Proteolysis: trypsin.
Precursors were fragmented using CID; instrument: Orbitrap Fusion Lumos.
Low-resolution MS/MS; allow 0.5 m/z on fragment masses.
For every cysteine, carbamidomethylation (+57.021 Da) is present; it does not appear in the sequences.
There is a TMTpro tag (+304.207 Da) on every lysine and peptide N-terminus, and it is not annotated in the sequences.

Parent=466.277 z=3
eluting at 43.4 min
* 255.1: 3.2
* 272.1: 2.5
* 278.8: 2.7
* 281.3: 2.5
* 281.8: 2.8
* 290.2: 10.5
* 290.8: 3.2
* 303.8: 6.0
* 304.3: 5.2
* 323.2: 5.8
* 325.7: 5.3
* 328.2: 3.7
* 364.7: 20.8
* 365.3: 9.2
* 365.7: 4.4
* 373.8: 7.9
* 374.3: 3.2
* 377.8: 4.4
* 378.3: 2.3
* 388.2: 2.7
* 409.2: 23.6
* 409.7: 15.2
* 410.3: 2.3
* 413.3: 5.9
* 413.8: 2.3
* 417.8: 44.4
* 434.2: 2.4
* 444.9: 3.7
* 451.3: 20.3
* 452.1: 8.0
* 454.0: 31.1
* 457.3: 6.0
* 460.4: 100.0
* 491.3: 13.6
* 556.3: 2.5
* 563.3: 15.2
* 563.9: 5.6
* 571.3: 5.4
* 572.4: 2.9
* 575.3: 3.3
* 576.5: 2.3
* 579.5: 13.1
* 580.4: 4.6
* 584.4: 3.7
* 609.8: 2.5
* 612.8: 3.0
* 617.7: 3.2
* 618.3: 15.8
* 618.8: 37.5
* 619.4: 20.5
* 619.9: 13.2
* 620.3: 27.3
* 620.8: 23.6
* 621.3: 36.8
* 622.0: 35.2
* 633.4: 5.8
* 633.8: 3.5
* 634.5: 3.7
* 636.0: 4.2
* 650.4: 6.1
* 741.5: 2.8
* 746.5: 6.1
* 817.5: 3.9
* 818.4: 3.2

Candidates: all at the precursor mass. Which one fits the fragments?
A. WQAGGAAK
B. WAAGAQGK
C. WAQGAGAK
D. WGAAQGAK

Answer: C
b and y ion matches: 6 for A, 7 for B, 9 for C and 7 for D.

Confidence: fairly confident, 95%
Ions assigned: 290.2 y3^2; 365.3 b4-H2O^2; 409.7 b5^2; 451.3 y1; 452.1 y1 M+1; 454.0 y7^2; 460.4 prec-H2O^3; 491.3 b1; 579.5 y3; 580.4 y3 M+1; 650.4 y4